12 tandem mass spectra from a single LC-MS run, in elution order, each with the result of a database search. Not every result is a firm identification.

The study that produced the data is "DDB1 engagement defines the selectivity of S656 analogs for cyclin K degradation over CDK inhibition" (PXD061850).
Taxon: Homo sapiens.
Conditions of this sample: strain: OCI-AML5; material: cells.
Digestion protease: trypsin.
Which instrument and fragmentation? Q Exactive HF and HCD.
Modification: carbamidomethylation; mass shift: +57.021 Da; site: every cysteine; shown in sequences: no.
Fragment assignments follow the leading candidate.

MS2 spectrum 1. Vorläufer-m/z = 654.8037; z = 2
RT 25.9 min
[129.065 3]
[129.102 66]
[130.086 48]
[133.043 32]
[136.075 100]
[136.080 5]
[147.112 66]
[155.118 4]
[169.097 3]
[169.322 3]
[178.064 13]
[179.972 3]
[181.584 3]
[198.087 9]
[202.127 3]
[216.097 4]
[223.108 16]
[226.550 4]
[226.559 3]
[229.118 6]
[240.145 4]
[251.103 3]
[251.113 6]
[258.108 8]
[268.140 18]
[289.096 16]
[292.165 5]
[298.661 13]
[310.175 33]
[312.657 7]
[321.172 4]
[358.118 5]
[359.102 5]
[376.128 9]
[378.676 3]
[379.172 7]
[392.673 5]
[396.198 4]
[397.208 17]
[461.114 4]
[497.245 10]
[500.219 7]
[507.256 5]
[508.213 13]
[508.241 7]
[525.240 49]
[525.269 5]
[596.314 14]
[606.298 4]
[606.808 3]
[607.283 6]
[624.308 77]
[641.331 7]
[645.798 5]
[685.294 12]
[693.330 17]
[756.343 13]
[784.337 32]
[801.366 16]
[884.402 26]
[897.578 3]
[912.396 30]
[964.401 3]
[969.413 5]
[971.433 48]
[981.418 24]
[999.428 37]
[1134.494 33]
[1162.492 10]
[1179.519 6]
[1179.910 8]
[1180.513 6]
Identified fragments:
  147.11 y1 +K
  310.18 y2 +Y
  397.21 y3 +S
  525.27 y4 +Q
  685.29 y5 +C
  268.14 b2 +[Gln->pyro-Glu]-QR
  396.20 b3 +Q
  525.24 b4 +E
  624.31 b5 +V
  312.66 b5²⁺
  784.34 b6 +C
  392.67 b6²⁺
  912.40 b7 +Q
  999.43 b8 +S
  500.22 b8²⁺
  1162.49 b9 +Y
  129.10 y1-H2O
  130.09 y1-NH3
  292.17 y2-H2O
  507.26 y4-H2O
  508.24 y4-NH3
  251.11 b2-NH3
  379.17 b3-NH3
  508.21 b4-NH3
  606.30 b5-H2O
  607.28 b5-NH3
  981.42 b8-H2O
  240.15 a2
  497.25 a4
  596.31 a5
  756.34 a6
  884.40 a7
  971.43 a8
  1134.49 a9
  645.80 prec-H2O²⁺
  198.09 int(QS-H2O)
  216.10 int(QS)
  223.11 int(SY-CO)
  229.12 int(EV)
  251.10 int(SY)
  258.11 int(QE)
  289.10 int(CQ)
  358.12 int(CQS-H2O)
  376.13 int(CQS)
  133.04 immonium C(cam)
  136.08 immonium Y
Peptide call: [Gln->pyro-Glu]-QRQEVCQSYK
Chance of being right: 99%

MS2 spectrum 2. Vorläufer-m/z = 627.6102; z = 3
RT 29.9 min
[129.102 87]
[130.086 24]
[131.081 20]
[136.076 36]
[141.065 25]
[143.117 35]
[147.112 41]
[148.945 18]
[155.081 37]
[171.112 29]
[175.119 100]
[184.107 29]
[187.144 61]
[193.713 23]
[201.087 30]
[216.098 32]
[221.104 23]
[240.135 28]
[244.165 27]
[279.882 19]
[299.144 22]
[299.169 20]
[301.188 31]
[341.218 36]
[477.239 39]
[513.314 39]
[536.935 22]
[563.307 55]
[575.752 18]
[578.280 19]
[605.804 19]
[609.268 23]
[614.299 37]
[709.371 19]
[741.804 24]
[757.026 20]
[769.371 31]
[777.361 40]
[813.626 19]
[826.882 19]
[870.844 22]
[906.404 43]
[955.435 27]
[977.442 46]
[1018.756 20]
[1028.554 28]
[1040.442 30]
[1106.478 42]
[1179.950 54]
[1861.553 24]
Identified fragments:
  175.12 y1 +R
  477.24 y4 +SQS
  614.30 y5 +H
  777.36 y6 +Y
  906.40 y7 +E
  977.44 y8 +A
  1106.48 y9 +E
  216.10 b3 +ASG
  609.27 y10-NH3²⁺
  141.07 b2-H2O
  131.08 a2
  136.08 immonium Y
Peptide call: ASGLACSQEAEYHSQSR
Chance of being right: 99%

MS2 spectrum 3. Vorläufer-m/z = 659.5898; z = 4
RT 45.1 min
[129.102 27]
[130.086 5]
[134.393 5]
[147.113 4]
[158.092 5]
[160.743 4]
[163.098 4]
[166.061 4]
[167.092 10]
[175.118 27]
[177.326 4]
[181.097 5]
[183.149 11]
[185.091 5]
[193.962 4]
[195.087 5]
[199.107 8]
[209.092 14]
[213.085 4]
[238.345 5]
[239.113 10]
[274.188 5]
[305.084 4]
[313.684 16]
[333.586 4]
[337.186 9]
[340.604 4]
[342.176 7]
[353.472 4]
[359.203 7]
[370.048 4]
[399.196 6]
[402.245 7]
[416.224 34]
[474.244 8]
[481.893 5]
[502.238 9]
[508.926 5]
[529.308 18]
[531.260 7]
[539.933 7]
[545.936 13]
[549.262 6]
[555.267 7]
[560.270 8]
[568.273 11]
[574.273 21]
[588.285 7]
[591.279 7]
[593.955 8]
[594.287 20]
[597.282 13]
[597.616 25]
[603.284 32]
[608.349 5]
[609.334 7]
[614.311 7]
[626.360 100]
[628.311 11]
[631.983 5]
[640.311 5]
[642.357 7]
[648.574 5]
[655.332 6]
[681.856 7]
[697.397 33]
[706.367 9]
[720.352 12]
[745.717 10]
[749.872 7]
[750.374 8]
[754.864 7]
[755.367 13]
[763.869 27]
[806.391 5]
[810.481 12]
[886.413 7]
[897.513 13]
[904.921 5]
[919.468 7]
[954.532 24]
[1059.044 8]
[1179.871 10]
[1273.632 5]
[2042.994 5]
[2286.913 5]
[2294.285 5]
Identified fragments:
  175.12 y1 +R
  359.20 y3 +PS
  416.22 y4 +G
  529.31 y5 +L
  626.36 y6 +P
  313.68 y6²⁺
  697.40 y7 +A
  810.48 y8 +L
  897.51 y9 +S
  954.53 y10 +G
  681.86 y14²⁺
  1273.63 b13
  158.09 y1-NH3
  342.18 y3-NH3
  399.20 y4-NH3
  608.35 y6-H2O
  609.33 y6-NH3
  209.09 b2-H2O
  502.24 b5-H2O
  603.28 b6-H2O
  628.31 b13-H2O²⁺
  720.35 b15-H2O²⁺
  763.87 b16-H2O²⁺
  904.92 b19-NH3²⁺
  199.11 a2
  655.33 prec-NH3⁴⁺
  167.09 int(HG-CO)
  185.09 int(PS)
  195.09 int(HG)
  239.11 int(HT)
Peptide call: EPGVHTGSSRPPAPSSHGSLAPLGPSR
Chance of being right: 90%

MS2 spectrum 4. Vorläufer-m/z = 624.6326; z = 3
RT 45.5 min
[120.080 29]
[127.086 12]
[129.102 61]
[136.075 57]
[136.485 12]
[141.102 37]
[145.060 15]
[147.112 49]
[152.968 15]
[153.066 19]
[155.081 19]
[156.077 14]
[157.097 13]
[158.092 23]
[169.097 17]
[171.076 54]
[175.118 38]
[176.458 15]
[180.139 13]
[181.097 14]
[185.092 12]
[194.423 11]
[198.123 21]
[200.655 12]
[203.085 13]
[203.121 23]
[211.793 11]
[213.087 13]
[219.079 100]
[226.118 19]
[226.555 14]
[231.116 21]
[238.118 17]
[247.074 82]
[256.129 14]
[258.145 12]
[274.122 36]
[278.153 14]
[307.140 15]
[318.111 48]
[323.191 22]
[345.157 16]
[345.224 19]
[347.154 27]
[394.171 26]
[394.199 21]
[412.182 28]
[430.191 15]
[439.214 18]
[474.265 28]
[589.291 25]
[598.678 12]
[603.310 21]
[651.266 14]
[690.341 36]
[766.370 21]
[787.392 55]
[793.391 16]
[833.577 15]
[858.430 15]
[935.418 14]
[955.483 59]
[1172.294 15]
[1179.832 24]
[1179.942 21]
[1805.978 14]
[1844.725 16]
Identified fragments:
  147.11 y1 +K
  589.29 y6
  690.34 y7 +T
  787.39 y8 +P
  394.20 y8²⁺
  858.43 y9 +A
  955.48 y10 +P
  247.07 b2 +DM
  318.11 b3 +A
  129.10 y1-H2O
  258.15 y2-H2O
  219.08 a2
  226.12 int(APG)
  238.12 int(PGT-H2O)
  256.13 int(PGT)
  274.12 int(MAA)
  430.19 int(PGTSS)
Peptide call: DMAAPGTSSVPAPTAGNAEK
Chance of being right: 90%

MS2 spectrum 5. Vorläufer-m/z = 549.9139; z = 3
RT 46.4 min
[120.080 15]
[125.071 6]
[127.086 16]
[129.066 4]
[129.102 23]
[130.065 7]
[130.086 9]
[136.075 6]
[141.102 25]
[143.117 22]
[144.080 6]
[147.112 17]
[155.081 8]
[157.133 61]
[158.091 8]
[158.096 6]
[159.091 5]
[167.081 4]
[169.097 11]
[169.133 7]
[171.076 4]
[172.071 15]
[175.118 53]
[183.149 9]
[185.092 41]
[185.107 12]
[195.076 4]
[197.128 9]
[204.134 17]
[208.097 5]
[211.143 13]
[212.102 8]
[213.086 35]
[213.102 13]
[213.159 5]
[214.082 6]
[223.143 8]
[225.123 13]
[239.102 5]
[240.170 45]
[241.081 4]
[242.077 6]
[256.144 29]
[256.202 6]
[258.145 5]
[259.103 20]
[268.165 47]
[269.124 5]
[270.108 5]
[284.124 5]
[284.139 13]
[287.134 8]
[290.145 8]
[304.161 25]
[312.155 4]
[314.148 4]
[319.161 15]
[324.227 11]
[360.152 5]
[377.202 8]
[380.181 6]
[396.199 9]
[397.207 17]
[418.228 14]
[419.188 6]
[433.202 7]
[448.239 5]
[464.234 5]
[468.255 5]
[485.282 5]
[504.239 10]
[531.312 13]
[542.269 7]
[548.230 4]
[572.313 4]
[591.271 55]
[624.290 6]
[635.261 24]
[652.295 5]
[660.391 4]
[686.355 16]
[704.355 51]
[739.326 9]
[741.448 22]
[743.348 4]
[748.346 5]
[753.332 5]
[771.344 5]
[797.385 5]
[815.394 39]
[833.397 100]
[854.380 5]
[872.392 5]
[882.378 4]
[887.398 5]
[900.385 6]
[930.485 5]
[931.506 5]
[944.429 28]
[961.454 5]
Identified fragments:
  175.12 y1 +R
  290.15 y2 +D
  419.19 y3 +E
  548.23 y4 +E
  635.26 y5 +S
  748.35 y6 +L
  771.34 b6
  900.39 b7 +E
  158.09 y1-NH3
  241.08 b2-NH3
  396.20 b3-H2O
  624.29 b5-H2O
  753.33 b6-H2O
  882.38 b7-H2O
  743.35 a6
  872.39 a7
Peptide call: EQRPMEELSEEDR
Chance of being right: 90%

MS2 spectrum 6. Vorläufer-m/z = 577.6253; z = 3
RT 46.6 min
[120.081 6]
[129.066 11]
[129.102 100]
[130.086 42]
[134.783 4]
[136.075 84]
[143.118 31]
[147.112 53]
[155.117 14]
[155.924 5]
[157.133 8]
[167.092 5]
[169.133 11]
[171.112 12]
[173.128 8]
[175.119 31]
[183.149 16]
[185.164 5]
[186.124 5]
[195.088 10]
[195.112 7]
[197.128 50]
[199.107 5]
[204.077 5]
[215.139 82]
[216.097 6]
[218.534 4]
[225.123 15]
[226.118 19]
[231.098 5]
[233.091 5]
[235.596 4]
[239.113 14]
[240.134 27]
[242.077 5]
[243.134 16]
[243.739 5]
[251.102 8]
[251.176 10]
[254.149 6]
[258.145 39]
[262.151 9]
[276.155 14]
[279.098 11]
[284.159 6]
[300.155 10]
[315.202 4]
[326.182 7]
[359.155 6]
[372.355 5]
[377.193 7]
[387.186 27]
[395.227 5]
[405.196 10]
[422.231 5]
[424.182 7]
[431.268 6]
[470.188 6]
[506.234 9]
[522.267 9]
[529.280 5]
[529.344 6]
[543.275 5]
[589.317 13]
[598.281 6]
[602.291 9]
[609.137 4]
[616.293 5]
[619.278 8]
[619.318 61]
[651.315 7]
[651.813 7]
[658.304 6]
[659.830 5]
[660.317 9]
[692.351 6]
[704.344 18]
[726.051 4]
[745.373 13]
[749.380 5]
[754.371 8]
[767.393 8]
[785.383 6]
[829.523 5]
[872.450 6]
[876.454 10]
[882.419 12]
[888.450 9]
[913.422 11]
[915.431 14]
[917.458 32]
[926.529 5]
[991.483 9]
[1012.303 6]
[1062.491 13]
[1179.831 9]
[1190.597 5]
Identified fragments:
  147.11 y1 +K
  276.16 y2 +E
  405.20 y3 +E
  651.81 y13²⁺
  186.12 b2 +KG
  915.43 b10
  129.10 y1-H2O
  130.09 y1-NH3
  258.15 y2-H2O
  387.19 y3-H2O
  692.35 y14-H2O²⁺
  598.28 b7-NH3
  619.32 b14-H2O²⁺
Peptide call: KGSGVGEQDGGLIGAEEK
Chance of being right: 90%
Further peaks fit a co-eluting peptide: ELGLEKDDKDAIEEK, charge 3, m/z 577.96; its peaks: b2 243.13, b3 300.16, y5 589.32, y6 704.34, y9 1062.49

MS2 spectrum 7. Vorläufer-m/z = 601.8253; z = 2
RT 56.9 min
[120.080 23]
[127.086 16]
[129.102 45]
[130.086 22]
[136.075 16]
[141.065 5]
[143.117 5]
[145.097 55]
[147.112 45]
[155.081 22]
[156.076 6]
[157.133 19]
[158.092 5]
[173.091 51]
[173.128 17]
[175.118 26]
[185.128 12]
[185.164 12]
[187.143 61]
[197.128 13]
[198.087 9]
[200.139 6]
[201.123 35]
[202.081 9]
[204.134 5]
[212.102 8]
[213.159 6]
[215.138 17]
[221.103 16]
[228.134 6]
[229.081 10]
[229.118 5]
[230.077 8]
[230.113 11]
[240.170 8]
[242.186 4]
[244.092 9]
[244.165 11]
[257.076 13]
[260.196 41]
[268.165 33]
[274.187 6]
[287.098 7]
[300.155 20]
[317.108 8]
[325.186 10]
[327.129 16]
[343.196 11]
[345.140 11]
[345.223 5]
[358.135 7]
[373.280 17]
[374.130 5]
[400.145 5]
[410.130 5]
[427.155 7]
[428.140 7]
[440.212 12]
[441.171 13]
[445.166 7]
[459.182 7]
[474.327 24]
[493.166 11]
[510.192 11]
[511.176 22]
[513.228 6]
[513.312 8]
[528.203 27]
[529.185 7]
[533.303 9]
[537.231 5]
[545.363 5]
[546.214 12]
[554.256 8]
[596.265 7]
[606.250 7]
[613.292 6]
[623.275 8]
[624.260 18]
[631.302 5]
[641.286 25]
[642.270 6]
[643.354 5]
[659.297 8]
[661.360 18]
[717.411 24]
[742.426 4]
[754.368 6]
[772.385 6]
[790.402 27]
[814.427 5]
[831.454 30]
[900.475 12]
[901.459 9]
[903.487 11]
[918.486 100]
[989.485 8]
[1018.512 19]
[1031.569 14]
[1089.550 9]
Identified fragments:
  175.12 y1 +R
  345.22 y3 +GI
  533.30 y5 +ST
  661.36 y6 +Q
  790.40 y7 +E
  903.49 y8 +I
  1018.51 y9 +D
  1089.55 y10 +A
  185.13 b2 +LA
  300.16 b3 +D
  158.09 y1-NH3
  643.35 y6-H2O
  772.39 y7-H2O
  157.13 a2
Peptide call: LADIEQSTGIR
Chance of being right: 90%

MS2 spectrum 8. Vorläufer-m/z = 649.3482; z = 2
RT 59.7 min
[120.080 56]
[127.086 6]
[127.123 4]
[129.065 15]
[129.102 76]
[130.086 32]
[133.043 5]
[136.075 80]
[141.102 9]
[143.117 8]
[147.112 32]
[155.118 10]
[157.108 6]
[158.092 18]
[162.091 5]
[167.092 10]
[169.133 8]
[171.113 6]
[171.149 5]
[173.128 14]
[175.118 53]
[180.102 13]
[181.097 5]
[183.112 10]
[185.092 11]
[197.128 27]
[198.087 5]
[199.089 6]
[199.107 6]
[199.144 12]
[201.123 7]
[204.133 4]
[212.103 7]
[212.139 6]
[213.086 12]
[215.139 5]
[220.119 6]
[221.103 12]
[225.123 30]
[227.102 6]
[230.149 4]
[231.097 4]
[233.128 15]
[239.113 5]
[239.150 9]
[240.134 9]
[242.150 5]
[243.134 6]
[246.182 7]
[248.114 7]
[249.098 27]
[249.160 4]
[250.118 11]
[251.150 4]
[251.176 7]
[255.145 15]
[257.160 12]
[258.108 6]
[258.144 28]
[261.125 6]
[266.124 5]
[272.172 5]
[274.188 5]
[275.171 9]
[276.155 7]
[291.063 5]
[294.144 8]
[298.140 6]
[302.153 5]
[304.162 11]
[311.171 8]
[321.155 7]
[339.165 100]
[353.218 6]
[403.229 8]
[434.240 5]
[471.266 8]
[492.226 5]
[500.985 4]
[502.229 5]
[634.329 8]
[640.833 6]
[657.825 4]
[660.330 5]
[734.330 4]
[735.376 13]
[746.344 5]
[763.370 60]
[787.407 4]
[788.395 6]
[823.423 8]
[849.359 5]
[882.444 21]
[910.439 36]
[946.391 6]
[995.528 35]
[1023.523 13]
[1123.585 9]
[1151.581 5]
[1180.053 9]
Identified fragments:
  147.11 y1 +K
  275.17 y2 +Q
  471.27 b4
  634.33 b5 +Y
  763.37 b6 +E
  910.44 b7 +F
  1023.52 b8 +L
  1151.58 b9 +Q
  129.10 y1-H2O
  130.09 y1-NH3
  257.16 y2-H2O
  258.14 y2-NH3
  1123.59 y9-H2O
  239.15 b2-NH3
  746.34 b6-NH3
  735.38 a6
  882.44 a7
  995.53 a8
  640.83 prec-NH3²⁺
  120.08 immonium F
  136.08 immonium Y
Peptide call: RVQSYEFLQK
Chance of being right: 99%

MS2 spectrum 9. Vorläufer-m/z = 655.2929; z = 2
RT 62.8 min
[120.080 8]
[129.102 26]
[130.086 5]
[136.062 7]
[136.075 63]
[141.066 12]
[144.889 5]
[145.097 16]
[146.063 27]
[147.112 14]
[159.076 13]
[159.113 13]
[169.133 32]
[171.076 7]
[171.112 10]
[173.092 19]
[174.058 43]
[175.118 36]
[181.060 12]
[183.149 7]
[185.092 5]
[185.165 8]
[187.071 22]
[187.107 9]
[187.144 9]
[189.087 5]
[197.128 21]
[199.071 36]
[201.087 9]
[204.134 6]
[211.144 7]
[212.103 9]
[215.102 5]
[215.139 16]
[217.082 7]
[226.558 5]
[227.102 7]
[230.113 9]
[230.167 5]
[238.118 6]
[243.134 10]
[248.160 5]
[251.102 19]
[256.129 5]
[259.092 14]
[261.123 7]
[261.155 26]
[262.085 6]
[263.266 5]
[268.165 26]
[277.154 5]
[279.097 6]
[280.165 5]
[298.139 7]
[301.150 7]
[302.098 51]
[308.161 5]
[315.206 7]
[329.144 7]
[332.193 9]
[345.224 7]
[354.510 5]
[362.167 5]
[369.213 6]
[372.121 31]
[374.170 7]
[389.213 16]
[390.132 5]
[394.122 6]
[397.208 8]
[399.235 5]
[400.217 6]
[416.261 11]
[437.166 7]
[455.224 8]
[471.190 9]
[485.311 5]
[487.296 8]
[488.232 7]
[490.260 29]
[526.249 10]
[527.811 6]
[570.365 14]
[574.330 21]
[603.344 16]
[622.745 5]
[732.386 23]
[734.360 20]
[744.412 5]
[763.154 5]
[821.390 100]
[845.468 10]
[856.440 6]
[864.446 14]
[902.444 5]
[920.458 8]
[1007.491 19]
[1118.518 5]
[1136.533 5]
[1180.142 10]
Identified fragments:
  175.12 y1 +R
  345.22 y3 +AV
  416.26 y4 +A
  487.30 y5 +A
  574.33 y6 +S
  734.36 y7 +C
  821.39 y8 +S
  920.46 y9 +V
  1007.49 y10 +S
  1136.53 y11 +E
  174.06 b1 +[Acetyl]-M
  390.13 b3 +ES
  399.24 y4-NH3
  902.44 y9-H2O
  1118.52 y11-H2O
  372.12 b3-H2O
  471.19 b4-H2O
  146.06 a1
  212.10 int(SAA-H2O)
  230.11 int(SAA)
  301.15 int(SAAA)
Peptide call: [Acetyl]-MESVSCSAAAVR
Chance of being right: 90%

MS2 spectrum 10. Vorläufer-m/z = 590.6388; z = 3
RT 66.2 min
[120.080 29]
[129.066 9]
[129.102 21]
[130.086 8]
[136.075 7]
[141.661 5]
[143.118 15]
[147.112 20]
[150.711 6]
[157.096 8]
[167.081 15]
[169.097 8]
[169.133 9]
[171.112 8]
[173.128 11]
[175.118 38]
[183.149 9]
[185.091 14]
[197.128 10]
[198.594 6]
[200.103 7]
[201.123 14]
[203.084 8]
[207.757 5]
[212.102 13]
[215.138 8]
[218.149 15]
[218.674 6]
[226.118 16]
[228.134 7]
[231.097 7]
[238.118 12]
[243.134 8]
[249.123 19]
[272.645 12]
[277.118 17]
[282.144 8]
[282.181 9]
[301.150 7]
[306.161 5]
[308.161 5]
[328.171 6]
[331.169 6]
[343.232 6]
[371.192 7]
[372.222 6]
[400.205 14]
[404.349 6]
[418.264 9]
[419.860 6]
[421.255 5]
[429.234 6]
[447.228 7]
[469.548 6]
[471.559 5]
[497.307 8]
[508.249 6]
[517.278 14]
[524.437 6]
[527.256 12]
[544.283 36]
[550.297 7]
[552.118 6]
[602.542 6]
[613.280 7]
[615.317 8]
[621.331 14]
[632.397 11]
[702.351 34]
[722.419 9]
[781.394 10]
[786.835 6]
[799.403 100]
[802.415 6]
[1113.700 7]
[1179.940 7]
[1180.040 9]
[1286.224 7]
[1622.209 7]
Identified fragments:
  175.12 y1 +R
  447.23 y4 +QGS
  544.28 y5 +P
  272.65 y5²⁺
  615.32 y6 +A
  308.16 y6²⁺
  702.35 y7 +S
  799.40 y8 +P
  400.21 y8²⁺
  429.23 b4
  527.26 y5-NH3
  781.39 y8-H2O
  169.10 b2-H2O
  282.18 b3-H2O
  301.15 int(TAQ)
Peptide call: VSLEETAQLPSAPQGSR
Chance of being right: 90%

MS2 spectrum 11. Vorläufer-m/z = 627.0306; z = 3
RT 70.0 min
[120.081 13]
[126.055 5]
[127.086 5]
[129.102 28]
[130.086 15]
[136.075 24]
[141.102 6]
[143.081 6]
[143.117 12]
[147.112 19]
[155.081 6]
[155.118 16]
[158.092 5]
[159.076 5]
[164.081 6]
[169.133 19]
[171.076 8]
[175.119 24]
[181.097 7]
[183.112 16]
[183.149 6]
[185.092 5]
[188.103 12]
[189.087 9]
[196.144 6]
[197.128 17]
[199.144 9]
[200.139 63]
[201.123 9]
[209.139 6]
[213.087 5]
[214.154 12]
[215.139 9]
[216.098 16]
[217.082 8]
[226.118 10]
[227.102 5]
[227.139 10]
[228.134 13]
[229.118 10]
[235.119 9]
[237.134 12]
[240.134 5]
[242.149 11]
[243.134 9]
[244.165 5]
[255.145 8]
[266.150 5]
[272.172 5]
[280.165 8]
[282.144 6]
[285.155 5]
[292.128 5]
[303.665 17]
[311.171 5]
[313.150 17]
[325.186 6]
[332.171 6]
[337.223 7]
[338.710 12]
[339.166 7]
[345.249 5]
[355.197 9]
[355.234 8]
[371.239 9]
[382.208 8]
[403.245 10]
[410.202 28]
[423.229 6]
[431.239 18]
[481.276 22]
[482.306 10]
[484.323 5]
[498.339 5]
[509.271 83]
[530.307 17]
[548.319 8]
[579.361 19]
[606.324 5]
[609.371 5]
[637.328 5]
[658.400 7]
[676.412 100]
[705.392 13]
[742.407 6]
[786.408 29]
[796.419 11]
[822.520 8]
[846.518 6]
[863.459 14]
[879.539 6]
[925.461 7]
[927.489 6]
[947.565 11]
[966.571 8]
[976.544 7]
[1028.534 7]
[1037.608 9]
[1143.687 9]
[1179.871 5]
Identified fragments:
  147.11 y1 +K
  345.25 y3 +VV
  482.31 y4 +H
  579.36 y5 +P
  676.41 y6 +P
  338.71 y6²⁺
  846.52 y8 +GI
  947.57 y9 +T
  1143.69 y11 +PV
  228.13 b2 +NL
  325.19 b3 +P
  509.27 b5 +PS
  637.33 b7 +GA
  129.10 y1-H2O
  130.09 y1-NH3
  200.14 a2
  481.28 a5
  216.10 int(SGA)
  282.14 int(PPS)
  313.15 int(PSGA)
  332.17 int(PPH)
  339.17 int(PPSG)
  355.20 int(PVTG)
  410.20 int(PPSGA)
  431.24 int(PPHV)
  530.31 int(PPHVV)
Peptide call: NLPPSGAVPVTGIPPHVVK
Chance of being right: 99%

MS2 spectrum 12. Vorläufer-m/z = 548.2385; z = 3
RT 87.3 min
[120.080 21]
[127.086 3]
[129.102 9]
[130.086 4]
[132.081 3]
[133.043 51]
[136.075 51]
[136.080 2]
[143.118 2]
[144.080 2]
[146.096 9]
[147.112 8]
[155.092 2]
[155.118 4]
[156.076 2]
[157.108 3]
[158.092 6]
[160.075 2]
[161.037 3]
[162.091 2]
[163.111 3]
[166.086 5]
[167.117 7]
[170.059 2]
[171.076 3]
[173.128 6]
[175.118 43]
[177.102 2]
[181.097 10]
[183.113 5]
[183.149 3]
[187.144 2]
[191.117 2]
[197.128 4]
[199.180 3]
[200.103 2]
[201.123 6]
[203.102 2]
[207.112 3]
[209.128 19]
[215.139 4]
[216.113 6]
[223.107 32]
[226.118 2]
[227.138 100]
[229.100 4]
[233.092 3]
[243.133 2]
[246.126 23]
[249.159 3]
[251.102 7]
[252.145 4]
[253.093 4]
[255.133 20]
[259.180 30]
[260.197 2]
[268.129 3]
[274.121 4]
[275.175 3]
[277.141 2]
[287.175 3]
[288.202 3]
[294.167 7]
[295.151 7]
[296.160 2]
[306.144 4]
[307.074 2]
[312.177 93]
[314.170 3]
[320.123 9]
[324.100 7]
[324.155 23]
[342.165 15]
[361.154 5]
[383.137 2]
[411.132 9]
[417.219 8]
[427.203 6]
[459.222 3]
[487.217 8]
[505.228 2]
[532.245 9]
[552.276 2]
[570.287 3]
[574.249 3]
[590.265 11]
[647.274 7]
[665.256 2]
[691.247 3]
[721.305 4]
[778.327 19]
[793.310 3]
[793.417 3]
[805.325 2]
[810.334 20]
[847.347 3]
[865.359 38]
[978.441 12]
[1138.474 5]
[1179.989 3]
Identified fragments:
  147.11 y1 +K
  665.26 y5
  778.33 b7
  865.36 b8 +S
  978.44 b9 +L
  129.10 y1-H2O
  130.09 y1-NH3
  847.35 b8-H2O
  133.04 immonium C(cam)
Peptide call: [Acetyl]-ETSSMLSSLNDECK
Chance of being right: 40%